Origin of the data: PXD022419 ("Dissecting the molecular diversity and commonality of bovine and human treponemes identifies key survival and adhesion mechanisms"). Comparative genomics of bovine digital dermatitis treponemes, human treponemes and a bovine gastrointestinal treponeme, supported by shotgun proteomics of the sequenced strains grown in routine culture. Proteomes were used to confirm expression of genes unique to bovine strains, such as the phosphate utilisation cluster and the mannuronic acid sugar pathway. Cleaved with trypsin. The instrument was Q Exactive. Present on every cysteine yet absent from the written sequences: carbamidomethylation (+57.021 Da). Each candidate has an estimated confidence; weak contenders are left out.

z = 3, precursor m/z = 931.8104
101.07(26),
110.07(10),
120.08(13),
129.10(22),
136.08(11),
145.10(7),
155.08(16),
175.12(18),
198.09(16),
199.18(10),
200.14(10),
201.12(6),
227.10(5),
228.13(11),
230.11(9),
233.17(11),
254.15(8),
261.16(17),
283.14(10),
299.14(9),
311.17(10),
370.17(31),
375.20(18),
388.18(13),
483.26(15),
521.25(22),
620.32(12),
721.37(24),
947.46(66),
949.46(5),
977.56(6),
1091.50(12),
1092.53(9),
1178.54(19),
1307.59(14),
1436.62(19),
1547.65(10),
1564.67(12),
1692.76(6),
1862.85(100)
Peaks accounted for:
175.12: y1
521.25: y4
620.32: y5
721.37: y6
947.46: y8
1091.50: y10
1178.54: y11
1307.59: y12
1436.62: y13
1564.67: y14
1692.76: y15
388.18: b4
1547.65: y14-NH3
155.08: b2-H2O
283.14: b3-H2O
370.17: b4-H2O
483.26: b5-H2O
145.10: a2
200.14: LN-CO internal
201.12: SI internal
227.10: PE internal
228.13: LN internal
230.11: TQ internal
233.17: IF-CO internal
261.16: IF internal
375.20: FLN internal
101.07: immonium Q
120.08: immonium F
Proposed peptide: ATQSIIFLNIKQEESGSPETVSVCR
Conf.: confident
PTMs: only the fixed ones; Molecular formula: C119H197N33O42S; Mass error: +2.8 ppm; Bonds covered: 12 of 24; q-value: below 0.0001; Source protein: SSD domain-containing protein (HMPREF9195_00401, A0AA87NNA2); Residues: 162-186; Precursor neutral mass: 2792.409 Da; Residues the ladder does not order: A1-S4, I5-I10, G16-S17, P18-E19, S22-C24